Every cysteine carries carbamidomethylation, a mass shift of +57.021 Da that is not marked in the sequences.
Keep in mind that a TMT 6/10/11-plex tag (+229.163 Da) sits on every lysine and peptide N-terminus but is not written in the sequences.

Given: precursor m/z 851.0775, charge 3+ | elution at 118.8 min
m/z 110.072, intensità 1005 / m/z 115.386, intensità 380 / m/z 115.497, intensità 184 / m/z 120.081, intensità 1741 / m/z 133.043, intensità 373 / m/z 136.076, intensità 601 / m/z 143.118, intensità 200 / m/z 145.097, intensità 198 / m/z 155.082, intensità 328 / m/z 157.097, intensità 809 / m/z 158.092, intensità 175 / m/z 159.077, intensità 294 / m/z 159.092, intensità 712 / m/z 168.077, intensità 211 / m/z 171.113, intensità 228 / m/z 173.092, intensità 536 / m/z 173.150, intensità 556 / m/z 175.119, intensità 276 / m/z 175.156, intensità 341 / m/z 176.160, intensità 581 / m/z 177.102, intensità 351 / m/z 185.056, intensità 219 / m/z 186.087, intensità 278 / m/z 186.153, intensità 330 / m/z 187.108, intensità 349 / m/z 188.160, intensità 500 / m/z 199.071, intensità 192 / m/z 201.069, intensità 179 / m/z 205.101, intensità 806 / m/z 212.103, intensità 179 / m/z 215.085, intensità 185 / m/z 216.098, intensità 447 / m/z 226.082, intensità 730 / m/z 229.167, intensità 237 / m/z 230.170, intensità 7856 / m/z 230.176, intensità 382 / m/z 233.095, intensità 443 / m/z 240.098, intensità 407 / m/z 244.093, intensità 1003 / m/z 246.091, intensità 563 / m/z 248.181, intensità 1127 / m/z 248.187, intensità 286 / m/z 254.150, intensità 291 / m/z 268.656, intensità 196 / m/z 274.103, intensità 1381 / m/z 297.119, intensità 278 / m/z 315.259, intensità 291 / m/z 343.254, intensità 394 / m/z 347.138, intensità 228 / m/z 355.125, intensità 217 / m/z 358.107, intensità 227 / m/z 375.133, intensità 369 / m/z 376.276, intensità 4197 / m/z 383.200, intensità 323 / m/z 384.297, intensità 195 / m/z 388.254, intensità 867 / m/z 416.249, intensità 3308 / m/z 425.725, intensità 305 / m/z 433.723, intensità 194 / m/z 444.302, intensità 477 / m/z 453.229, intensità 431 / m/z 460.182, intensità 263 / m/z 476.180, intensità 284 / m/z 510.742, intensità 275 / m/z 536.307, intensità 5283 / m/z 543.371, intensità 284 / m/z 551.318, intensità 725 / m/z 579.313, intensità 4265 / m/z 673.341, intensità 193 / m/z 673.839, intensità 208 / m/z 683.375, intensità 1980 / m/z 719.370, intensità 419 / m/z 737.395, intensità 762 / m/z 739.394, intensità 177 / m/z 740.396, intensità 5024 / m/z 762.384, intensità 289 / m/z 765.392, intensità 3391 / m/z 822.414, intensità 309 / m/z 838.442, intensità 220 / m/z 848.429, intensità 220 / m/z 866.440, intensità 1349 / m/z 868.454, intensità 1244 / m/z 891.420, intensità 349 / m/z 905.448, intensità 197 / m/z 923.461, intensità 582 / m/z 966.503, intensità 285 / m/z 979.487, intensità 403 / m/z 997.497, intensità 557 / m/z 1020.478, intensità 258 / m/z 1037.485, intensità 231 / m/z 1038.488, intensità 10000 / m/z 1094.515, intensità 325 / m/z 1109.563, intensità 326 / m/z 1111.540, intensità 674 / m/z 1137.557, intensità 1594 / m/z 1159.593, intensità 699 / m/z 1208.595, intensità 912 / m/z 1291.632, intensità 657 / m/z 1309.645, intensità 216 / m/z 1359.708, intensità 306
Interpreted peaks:
120.081 imm. F
133.043 imm. C(cam)
136.076 imm. Y
143.118 int VA-28
145.097 int AT-28
155.082 int AT-18
158.092 int QG-28
159.077 int TG
159.092 imm. W
171.113 int VA
173.092 int AT
186.087 int QG
205.101 int TM-28
215.085 int TM-18
216.098 int NE-28
226.082 int NE-18
230.170 whole tag
233.095 int TM
244.093 int NE
246.091 int MN
268.656 y2^2
274.103 int TGD
347.138 int TMN
375.133 int MNE
376.276 y1
388.254 a1
416.249 b1
460.182 int WTGD
476.180 int TMNE
536.307 y2
551.318 a2
579.313 b2
683.375 y3
737.395 a3
740.396 y4
765.392 b3
838.442 a4
848.429 b4-18
866.440 b4
868.454 y5
905.448 b5-18
923.461 b5
979.487 y6-18
997.497 y6
1020.478 b6-18
1038.488 b6
1094.515 y7-17
1109.563 a7
1111.540 y7
1137.557 b7
1208.595 b8
1291.632 b9-18
1309.645 b9
Proposed sequence: WYWTGDVATMNEQGFCK, 0.99
Modified residues: only the fixed ones | Precursor mass error: +1.1 ppm | Explained intensity: 81% | Backbone bonds with an ion: 16 of 16 | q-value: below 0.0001 | Taxon: Homo sapiens | Measured neutral mass: 2550.211 Da | Order taken from the database: none

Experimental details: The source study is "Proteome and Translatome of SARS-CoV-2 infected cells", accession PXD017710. The material is from Homo sapiens. Conditions of this sample: run type: fraction series; material: cells; fraction: 6. Proteins were subjected to digestion with trypsin. Instrument: Q Exactive HF (fragmentation by HCD).